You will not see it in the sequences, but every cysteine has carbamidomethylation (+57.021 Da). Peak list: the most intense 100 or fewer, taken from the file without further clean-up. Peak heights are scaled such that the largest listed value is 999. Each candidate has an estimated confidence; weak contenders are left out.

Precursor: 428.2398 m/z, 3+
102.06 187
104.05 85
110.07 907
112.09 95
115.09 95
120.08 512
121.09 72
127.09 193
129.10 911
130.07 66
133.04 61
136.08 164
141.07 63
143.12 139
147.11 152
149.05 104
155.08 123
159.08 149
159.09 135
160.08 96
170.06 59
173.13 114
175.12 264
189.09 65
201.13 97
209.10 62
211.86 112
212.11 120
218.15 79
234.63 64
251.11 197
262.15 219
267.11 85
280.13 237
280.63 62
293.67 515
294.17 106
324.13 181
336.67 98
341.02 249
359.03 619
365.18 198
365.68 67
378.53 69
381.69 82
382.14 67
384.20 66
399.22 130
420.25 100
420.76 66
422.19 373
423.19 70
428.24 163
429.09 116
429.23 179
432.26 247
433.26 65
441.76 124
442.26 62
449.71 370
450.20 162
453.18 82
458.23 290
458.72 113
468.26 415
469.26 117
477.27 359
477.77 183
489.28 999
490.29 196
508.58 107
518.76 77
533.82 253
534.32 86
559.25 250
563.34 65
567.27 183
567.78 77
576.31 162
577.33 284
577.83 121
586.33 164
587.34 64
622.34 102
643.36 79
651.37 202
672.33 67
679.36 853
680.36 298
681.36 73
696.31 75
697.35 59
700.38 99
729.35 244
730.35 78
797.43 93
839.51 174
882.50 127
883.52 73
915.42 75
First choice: ESIRPGGPGGLSR
Assignment confidence: 99%
Modifications: none
Elemental formula: C53H91N19O18
Calculated monoisotopic mass: 1281.6789 Da
Precursor mass error: +14.5 ppm
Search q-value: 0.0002
Protein: ATP-dependent RNA helicase DHX30 (DHX30, Q7L2E3)
Taxon: Homo sapiens
Neutral mass: 1281.698 Da
Peptide ends: one end was not made by the enzyme
Residues whose order the peaks leave open: G10-L11
Ions assigned: y1 (175.12) | y2 (262.15) | y4 (432.26) | y5 (489.28) | y6 (586.33) | y6++ (293.67) | y7 (643.36) | y8 (700.38) | y9 (797.43) | y9++ (399.22) | y10++ (477.27) | y11++ (533.82) | y12++ (577.33) | b4-H2O (468.26) | b4-H2O++ (234.63) | b6-H2O (622.34) | b7-H2O (679.36) | a1 (102.06) | a2 (189.09) | int PGG (212.11) | imm(R-NH3) (112.09) | y6++ iso1 (294.17) | y10++ iso1 (477.77) | y5 iso1 (490.29) | y11++ iso1 (534.32) | y6 iso1 (587.34) | b7-H2O iso1 (680.36) | b7-H2O iso2 (681.36)

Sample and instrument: Derived from Homo sapiens. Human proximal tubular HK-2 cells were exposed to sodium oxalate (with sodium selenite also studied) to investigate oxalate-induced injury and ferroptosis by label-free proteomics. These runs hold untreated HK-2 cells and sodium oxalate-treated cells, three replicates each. Sample conditions: strain: HK-2; material: cells. Peptides were generated by digestion with trypsin. Fragment spectra were generated by HCD and measured on Q Exactive.